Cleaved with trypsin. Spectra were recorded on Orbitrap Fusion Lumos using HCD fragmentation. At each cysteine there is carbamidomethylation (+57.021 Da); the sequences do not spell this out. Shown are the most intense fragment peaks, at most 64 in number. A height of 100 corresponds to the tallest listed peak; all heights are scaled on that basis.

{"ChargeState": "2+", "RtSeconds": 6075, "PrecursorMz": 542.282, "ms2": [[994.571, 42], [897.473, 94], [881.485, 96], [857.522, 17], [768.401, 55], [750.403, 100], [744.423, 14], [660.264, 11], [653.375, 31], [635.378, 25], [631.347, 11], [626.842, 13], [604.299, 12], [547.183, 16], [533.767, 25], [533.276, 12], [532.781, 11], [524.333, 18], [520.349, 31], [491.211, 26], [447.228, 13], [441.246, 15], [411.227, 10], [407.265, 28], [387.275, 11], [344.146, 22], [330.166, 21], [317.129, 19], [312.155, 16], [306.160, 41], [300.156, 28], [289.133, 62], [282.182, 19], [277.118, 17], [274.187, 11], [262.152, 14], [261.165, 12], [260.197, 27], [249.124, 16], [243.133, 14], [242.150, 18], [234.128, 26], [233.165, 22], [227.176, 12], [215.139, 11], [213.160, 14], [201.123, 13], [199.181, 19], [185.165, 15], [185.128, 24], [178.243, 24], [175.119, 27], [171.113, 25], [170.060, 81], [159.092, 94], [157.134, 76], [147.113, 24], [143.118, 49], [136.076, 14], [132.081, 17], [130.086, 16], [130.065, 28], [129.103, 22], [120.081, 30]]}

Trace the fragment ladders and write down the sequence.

Precursor m/z = 542.282, charge = 2+, neutral mass = 1082.549 Da.

From the C-terminus, the y series, with water plus one proton (19.018) as its origin:
y1 147.113: +128.095 = K
y2 260.197: +113.084 = L/I
y3 407.265: +147.068 = F
y4 520.349: +113.084 = L/I
y5 635.378: +115.029 = D
y6 750.403: +115.025 = maybe D
y7 897.473: +147.070 = F
Delta (MH+ - last y): 186.08 = W

Result: WF[115.025 Da]DLFLK, incomplete where a mass is shown. Each L may be isoleucine.

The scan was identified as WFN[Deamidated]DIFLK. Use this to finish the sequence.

The gap of 115.025 is N[Deamidated], calculated 115.027.
Total: 1082.544 Da calculated, 1082.549 Da from the precursor.

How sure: 0.99
Peak assignments: imm. F 120.081 | y(1)-H2O 129.103 | y(1)-NH3 130.086 | y(1) 147.113 | imm. W 159.092 | y(2) 260.197 | a(2) 306.160 | int N[Deamidated]DI 344.146 | y(3) 407.265 | int FN[Deamidated]DI 491.211 | y(4) 520.349 | prec-H2O 2+ 533.276 | prec-NH3 2+ 533.767 | b(4)-NH3 547.183 | y(5) 635.378 | b(5)-NH3 660.264 | y(6) 750.403 | y(7) 897.473